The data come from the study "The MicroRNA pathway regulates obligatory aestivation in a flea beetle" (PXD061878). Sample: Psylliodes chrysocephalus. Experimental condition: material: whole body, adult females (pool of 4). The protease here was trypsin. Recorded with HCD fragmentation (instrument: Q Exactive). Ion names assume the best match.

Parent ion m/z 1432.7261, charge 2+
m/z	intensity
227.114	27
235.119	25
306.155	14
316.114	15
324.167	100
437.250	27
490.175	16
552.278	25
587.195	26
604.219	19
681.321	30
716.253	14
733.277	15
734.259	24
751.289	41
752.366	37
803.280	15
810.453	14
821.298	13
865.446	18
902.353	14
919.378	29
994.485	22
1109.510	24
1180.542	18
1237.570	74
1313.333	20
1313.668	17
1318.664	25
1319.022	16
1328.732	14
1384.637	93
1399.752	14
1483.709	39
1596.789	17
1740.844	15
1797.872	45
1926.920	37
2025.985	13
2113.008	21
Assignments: y(12) = 1328.732, y(13) = 1399.752, y(24)²⁺ = 1318.664
Peptide call: DLPVGENLEDHFVAPFDIALSPEAIR
Est. probability: 60%
Observed mass: 2863.438 Da